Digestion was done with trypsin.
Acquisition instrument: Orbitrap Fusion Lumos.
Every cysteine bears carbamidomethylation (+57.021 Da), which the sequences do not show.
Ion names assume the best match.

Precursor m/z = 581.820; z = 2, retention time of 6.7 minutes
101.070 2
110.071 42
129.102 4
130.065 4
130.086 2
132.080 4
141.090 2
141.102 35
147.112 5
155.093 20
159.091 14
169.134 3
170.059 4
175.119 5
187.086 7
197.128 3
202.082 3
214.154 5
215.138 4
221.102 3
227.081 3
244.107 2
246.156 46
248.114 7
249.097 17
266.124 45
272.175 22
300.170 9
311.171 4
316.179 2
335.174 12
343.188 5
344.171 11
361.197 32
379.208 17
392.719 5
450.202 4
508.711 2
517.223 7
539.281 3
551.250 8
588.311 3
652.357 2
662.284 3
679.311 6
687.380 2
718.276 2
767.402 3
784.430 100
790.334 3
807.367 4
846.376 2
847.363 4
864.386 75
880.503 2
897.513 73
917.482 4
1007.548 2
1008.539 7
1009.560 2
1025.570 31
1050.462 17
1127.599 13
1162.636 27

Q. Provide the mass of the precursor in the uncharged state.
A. 1161.625 Da, which is the difference m/z − 1.00728 multiplied by 2.

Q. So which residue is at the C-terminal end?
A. Arginine [R].

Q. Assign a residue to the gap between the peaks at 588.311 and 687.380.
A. The observed gap, 99.069, agrees with the residue mass of valine (V), 99.068.

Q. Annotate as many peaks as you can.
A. 101.070: imm. Q, 110.071: imm. H, 169.134: internal-PV-CO, 175.119: y1+, 197.128: internal-PV, 246.156: y2+, 248.114: b2-H2O+, 249.097: b2-NH3+, 266.124: b2+, 311.171: internal-PVN, 361.197: b3-H2O+, 379.208: b3+, 392.719: y7++, 539.281: internal-PVNID, 588.311: y5+, 687.380: y6+, 767.402: y7-NH3+, 784.430: y7+, 897.513: y8+, 917.482: b8+, 1008.539: y9-NH3+, 1025.570: y9+, 1162.636: prec+

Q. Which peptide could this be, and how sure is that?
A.
* HQLPVNIDAR: 99%

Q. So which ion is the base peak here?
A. m/z 784.430 is y7+: the last 7 residues (PVNIDAR), charge 1+.

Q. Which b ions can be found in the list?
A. b2, b3 and b8.

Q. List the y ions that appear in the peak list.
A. y1, y2, y5, y6, y7, y8 and y9.